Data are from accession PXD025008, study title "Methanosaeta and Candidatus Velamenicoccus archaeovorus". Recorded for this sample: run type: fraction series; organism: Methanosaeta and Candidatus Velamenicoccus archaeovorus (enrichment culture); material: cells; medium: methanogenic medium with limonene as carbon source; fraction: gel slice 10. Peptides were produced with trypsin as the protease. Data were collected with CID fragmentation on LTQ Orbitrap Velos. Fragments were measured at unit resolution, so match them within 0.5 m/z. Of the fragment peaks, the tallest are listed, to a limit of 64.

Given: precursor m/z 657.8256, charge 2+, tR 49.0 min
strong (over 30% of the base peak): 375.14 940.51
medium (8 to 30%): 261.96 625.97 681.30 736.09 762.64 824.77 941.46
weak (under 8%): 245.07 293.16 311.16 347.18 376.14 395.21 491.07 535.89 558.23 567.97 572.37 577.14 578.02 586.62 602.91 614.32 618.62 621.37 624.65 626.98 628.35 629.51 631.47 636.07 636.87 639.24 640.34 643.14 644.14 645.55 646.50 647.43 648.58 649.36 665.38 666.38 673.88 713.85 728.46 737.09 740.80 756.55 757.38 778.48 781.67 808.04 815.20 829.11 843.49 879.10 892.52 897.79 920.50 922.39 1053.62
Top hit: M(ox)NIPDGLYFTK - 99%
Mods: oxidation on M1 | Matched intensity: 47% | Bonds covered: 6 of 10 | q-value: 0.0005 | Neutral mass: 1313.637 Da | Order taken from the database: M1-N2, G6-L7, F9-K11
Fragment assignments: 245.07 -> b2-17, 261.96 -> b2, 347.18 -> a3, 375.14 -> b3, 376.14 -> b3+i, 395.21 -> y3, 558.23 -> y4, 728.46 -> y6, 757.38 -> b7, 843.49 -> y7, 920.50 -> b8, 940.51 -> y8, 941.46 -> y8+i, 1053.62 -> y9